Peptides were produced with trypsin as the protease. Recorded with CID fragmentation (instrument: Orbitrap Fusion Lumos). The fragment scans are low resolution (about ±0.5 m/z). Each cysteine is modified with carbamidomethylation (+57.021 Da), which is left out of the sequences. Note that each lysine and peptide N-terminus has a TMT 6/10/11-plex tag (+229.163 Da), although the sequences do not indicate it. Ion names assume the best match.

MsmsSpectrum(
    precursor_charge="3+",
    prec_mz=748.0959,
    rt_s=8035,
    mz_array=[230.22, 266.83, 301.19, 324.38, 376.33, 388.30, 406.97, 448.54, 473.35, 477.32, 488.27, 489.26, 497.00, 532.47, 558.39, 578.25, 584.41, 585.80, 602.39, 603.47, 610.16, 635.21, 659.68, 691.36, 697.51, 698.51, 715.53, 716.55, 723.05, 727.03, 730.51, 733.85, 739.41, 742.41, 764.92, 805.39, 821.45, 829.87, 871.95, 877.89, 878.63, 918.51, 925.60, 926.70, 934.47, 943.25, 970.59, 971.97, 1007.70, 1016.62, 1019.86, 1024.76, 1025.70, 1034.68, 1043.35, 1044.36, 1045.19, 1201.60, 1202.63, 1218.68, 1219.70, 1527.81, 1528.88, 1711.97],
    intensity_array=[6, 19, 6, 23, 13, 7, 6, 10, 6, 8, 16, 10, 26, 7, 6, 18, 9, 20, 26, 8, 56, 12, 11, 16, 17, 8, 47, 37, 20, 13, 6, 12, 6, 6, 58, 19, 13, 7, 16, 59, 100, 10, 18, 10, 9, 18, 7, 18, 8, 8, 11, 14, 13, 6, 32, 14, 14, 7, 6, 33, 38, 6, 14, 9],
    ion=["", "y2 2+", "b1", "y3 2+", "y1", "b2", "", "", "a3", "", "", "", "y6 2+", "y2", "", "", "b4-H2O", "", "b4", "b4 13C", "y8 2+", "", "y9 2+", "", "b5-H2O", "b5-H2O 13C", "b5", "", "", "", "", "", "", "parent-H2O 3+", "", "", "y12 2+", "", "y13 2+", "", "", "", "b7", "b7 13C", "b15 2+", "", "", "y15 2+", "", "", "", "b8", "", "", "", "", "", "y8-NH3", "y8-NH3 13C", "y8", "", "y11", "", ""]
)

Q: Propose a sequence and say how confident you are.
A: ASLTIPLVPETEDDRK
Certainty: 99%